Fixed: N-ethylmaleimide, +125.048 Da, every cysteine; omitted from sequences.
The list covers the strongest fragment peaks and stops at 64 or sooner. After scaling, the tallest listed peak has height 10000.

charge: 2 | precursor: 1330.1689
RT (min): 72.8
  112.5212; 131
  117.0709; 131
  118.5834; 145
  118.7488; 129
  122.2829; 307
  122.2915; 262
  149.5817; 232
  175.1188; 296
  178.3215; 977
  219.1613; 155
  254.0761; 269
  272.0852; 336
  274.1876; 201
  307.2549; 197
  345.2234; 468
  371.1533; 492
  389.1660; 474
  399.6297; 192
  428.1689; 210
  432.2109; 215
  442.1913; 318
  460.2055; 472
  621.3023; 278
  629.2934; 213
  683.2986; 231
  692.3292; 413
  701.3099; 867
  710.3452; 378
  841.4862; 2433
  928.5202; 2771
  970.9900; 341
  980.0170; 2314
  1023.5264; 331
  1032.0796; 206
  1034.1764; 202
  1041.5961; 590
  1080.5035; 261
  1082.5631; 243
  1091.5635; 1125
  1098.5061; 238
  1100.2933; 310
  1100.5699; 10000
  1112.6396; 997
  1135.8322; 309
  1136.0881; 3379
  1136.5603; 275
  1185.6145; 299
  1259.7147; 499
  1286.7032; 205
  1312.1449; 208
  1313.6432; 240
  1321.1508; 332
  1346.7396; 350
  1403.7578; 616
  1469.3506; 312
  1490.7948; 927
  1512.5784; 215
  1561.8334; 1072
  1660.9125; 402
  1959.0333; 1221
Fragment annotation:
* 175.1188 = y1+ +R
* 274.1876 = y2+ +V
* 345.2234 = y3+ +A
* 841.4862 = y8+
* 928.5202 = y9+ +S
* 1041.5961 = y10+ +L
* 1112.6396 = y11+ +A
* 1259.7147 = y12+ +F
* 1346.7396 = y13+ +S
* 1403.7578 = y14+ +G
* 1490.7948 = y15+ +S
* 1561.8334 = y16+ +A
* 1660.9125 = y17+ +V
* 1959.0333 = y21+
* 980.0170 = y21++
* 1023.5264 = y22++ +S
* 1100.5699 = y24++ +PG
* 1136.0881 = y25++ +A
* 1185.6145 = y26++ +V
* 389.1660 = b4+
* 460.2055 = b5+ +A
* 701.3099 = b8+ +PGS
* 1098.5061 = b13+
* 1091.5635 = y24-H2O++
* 272.0852 = b3-H2O+
* 371.1533 = b4-H2O+
* 442.1913 = b5-H2O+
* 683.2986 = b8-H2O+
* 1080.5035 = b13-H2O+
* 432.2109 = a5+
* 1321.1508 = precursor-H2O++
Suggested sequence: DSSVAPGSPGGSVASGSFALSPSAQLAVR
Reliability: 99%
Mods: none | Formula: C113H183N33O41 | Theoretical neutral mass: 2658.3249 Da | Mass error: -0.6 ppm | Explained intensity: 82% | Cleavages seen: 18 of 28 | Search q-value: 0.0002

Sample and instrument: Organisms in this study: Yarrowia lipolytica and Rhodotorula toruloides. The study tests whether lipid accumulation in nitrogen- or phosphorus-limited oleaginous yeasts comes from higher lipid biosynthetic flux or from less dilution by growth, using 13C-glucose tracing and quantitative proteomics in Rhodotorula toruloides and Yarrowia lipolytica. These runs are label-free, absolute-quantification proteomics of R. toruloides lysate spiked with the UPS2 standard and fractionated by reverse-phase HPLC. Recorded for this sample: strain: IFO0880; material: cells; method: label-free data-dependent acquisition, Orbitrap Fusion Lumos. The digesting enzyme was trypsin. Frag. method: HCD.